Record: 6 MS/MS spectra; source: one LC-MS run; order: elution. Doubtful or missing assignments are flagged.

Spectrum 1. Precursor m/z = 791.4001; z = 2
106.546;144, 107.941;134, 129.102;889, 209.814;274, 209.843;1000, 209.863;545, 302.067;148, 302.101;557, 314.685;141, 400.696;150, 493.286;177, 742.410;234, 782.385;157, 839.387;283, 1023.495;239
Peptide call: KVDSQAISNYQEAK at M+1 [60%]
Assigned peaks:
129.102  y(1)-H2O
839.387  y(7)
1023.495  y(9)
742.410  b(7)
782.385  precursor-NH3 2+

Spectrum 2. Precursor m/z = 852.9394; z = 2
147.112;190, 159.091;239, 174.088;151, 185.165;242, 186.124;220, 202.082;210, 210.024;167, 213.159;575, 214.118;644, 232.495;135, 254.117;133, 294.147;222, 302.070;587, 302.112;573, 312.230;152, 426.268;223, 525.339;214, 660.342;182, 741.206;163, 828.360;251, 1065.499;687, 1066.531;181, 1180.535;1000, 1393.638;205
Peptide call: VLVNVDGGGFSGQAGATR [90%]
Mods: none
Intensity explained: 58%
Protein match: Small ribosomal subunit protein uS9 (rpsI, A0A3Q8CX02)
Taxon: Liquorilactobacillus hordei
Peptide ends: one end was not made by the enzyme
Assigned peaks:
1180.535  y(13)
1065.499  y(12)
214.118  internal-VN
213.159  b(2)
185.165  a(2)
426.268  b(4)
186.124  internal-VN-CO
525.339  b(5)
1393.638  y(15)
660.342  y(7)
312.230  b(3)

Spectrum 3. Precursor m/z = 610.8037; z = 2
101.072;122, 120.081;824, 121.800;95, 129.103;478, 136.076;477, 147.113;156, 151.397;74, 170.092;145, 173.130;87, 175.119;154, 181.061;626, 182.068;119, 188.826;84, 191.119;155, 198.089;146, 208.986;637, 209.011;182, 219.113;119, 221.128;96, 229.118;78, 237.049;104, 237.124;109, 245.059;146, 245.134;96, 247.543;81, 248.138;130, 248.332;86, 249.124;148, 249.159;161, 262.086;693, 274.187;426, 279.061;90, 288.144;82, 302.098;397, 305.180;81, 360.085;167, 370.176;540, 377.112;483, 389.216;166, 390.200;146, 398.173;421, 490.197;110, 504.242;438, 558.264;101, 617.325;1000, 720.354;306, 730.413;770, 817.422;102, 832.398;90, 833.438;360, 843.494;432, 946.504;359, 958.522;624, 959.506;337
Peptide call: NM[+15.9949]DLLLNNEK at M+1 [99%]
Mods: oxidation on M2
Intensity explained: 40%
Protein match: UDP-N-acetylglucosamine 2-epimerase (non-hydrolyzing) (BSQ49_02200, A0A3Q8CLA5)
Taxon: Liquorilactobacillus hordei
Assigned peaks:
617.325  y(5)
730.413  y(6)
262.086  b(2)
958.522  y(8)
377.112  b(3)
129.103  y(1)-H2O
504.242  y(4)
843.494  y(7)
360.085  b(3)-NH3
147.113  y(1)
390.200  y(3)
198.089  b(2)-CH4SO
245.059  b(2)-NH3
490.197  b(4)

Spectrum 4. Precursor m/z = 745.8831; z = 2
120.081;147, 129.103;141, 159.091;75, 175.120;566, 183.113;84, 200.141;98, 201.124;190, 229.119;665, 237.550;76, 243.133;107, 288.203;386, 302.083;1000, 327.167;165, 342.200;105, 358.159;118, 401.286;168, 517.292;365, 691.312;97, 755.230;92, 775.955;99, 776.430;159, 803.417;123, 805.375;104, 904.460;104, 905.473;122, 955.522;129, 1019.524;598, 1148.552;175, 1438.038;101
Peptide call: IDLENEDM[+15.9949]ILLR at M+1 [99%]
Mods: oxidation on M8
Intensity explained: 55%
Protein match: 3'-5' exonuclease (BSQ49_03405, A0A3Q8CBP4)
Taxon: Liquorilactobacillus hordei
Assigned peaks:
229.119  b(2)
1019.524  y(8)
175.120  y(1)
288.203  y(2)
201.124  a(2)
1148.552  y(9)
401.286  y(3)
776.430  y(6)
955.522  y(8)-CH4SO
905.473  y(7)
358.159  internal-DLE
243.133  internal-LE
342.200  b(3)

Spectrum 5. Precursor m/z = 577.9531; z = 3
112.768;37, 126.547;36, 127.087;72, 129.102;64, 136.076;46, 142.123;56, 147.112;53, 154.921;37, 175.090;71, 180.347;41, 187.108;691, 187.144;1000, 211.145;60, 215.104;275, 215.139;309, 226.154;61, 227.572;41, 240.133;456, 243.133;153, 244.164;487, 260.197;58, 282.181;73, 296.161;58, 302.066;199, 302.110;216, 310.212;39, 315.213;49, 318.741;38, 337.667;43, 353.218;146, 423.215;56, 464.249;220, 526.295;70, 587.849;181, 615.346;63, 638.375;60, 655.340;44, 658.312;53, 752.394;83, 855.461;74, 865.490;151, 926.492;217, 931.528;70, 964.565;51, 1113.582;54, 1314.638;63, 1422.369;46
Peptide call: TIAMDSWASLEHELK at M+1 [99%]
Mods: none
Intensity explained: 30%
Protein match: GTP pyrophosphokinase (BSQ49_09410, A0A3S6QQS8)
Taxon: Liquorilactobacillus hordei
Assigned peaks:
187.144  a(2)
215.139  b(2)
926.492  y(8)
855.461  y(7)
526.295  y(4)
129.102  y(1)-H2O
1314.638  y(11)
260.197  y(2)
147.112  y(1)
655.340  y(5)

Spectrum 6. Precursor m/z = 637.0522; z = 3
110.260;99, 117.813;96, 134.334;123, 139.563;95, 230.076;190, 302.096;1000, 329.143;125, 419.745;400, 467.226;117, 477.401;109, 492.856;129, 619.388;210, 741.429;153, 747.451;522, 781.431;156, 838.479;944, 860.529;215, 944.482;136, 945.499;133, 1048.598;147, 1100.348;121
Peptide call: VHGILVQLPLPPQINAAK at M+1 [90%]
Mods: none
Intensity explained: 50%
Protein match: Bifunctional protein FolD (folD, A0A3Q8CM20)
Taxon: Liquorilactobacillus hordei
Assigned peaks:
838.479  y(8)
747.451  b(7)
419.745  y(8) 2+
860.529  b(8)
619.388  b(6)
741.429  y(7)
1048.598  y(10)

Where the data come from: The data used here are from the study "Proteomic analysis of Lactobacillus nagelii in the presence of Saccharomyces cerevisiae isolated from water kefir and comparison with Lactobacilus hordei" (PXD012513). Conditions of this sample: organism: Liquorilactobacillus hordei; strain: TMW 1.1822; material: whole culture cells; treatment: none (single culture); time: 10 hour; medium: water kefir medium. Digest: trypsin. Acquisition details: instrument Q Exactive HF, fragmentation HCD.